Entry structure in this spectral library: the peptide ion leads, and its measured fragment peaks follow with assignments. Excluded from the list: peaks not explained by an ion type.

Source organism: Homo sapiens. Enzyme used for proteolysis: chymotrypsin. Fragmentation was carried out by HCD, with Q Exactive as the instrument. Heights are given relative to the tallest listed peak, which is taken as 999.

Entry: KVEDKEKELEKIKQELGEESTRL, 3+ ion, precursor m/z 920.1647
> 472.240 337 (b4)
> 476.283 143 (y4)
> 600.333 141 (b5)
> 605.325 141 (y5)
> 645.337 281 (y11++)
> 678.871 171 (b11++)
> 735.413 581 (b12++)
> 765.926 183 (y13++)
> 791.387 560 (y7)
> 799.460 467 (b13++)
> 844.443 143 (y21+++)
> 854.485 142 (b14-H2O++)
> 863.492 206 (b14++)
> 877.469 267 (y22+++)
> 904.475 319 (y8)
> 914.167 469 (parent-H2O+++)
> 914.494 999 (parent-NH3+++)
> 928.012 259 (b15++)
> 984.554 381 (b16++)
> 1015.558 166 (y17++)
> 1033.514 326 (y9)
> 1080.084 178 (y18++)
> 1144.127 299 (y19++)
> 1161.574 617 (y10)
> 1201.646 179 (y20++)
> 1228.643 149 (b10)
> 1266.169 290 (y21++)
> 1289.670 354 (y11)
ID confidence: firm, 99%